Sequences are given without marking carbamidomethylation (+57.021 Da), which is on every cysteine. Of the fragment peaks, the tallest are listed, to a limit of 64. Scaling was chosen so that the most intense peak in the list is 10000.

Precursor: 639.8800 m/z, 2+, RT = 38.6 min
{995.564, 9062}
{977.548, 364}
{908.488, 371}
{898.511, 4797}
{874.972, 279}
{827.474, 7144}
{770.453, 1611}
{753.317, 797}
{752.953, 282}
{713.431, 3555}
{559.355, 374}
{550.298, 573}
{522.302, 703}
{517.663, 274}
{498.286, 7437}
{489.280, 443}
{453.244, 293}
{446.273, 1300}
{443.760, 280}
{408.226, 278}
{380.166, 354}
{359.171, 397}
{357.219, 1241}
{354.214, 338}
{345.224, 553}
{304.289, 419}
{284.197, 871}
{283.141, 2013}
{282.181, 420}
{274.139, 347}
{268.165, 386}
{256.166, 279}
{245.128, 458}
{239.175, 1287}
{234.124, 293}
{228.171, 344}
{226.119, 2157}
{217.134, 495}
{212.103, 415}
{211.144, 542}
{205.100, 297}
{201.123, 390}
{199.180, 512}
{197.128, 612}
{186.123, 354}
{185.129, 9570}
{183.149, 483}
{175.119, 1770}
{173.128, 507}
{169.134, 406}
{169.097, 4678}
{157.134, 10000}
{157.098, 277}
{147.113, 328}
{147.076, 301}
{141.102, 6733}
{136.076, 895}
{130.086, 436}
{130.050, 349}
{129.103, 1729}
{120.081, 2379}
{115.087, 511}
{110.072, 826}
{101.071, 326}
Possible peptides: {"ALVPAGGPGLTGLR": "99%"}
Calculated monoisotopic mass: 1277.7456 Da
Share of listed intensity explained: 79%
Bonds covered: 10 of 13
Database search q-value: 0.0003
Observed mass: 1277.745 Da
Order not shown by the fragments: A1-L2, P8-G9, G12-L13
Assigned peaks:
{995.564, 9062} (y11)
{977.548, 364} (y11-H2O)
{908.488, 371} (n/a)
{898.511, 4797} (y10)
{874.972, 279} (n/a)
{827.474, 7144} (y9)
{770.453, 1611} (y8)
{753.317, 797} (n/a)
{752.953, 282} (n/a)
{713.431, 3555} (y7)
{559.355, 374} (y5)
{550.298, 573} (n/a)
{522.302, 703} (n/a)
{517.663, 274} (n/a)
{498.286, 7437} (y11^2)
{489.280, 443} (y11-H2O^2)
{453.244, 293} (n/a)
{446.273, 1300} (y4)
{443.760, 280} (n/a)
{408.226, 278} (n/a)
{380.166, 354} (n/a)
{359.171, 397} (n/a)
{357.219, 1241} (y7^2)
{354.214, 338} (n/a)
{345.224, 553} (y3)
{304.289, 419} (n/a)
{284.197, 871} (b3)
{283.141, 2013} (internal PAGG)
{282.181, 420} (n/a)
{274.139, 347} (n/a)
{268.165, 386} (internal VPA)
{256.166, 279} (n/a)
{245.128, 458} (n/a)
{239.175, 1287} (n/a)
{234.124, 293} (n/a)
{228.171, 344} (n/a)
{226.119, 2157} (internal PAG)
{217.134, 495} (n/a)
{212.103, 415} (internal GGP)
{211.144, 542} (n/a)
{205.100, 297} (n/a)
{201.123, 390} (n/a)
{199.180, 512} (n/a)
{197.128, 612} (internal VP)
{186.123, 354} (n/a)
{185.129, 9570} (b2)
{183.149, 483} (n/a)
{175.119, 1770} (y1)
{173.128, 507} (n/a)
{169.134, 406} (internal VP-CO)
{169.097, 4678} (internal PA)
{157.134, 10000} (a2)
{157.098, 277} (n/a)
{147.113, 328} (n/a)
{147.076, 301} (n/a)
{141.102, 6733} (internal PA-CO)
{136.076, 895} (n/a)
{130.086, 436} (n/a)
{130.050, 349} (n/a)
{129.103, 1729} (n/a)
{120.081, 2379} (n/a)
{115.087, 511} (n/a)
{110.072, 826} (n/a)
{101.071, 326} (n/a)

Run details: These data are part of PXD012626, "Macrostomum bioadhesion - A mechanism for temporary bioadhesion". Derived from Macrostomum lignano. The sample was digested using trypsin. Instrument: Q Exactive (fragmentation by HCD).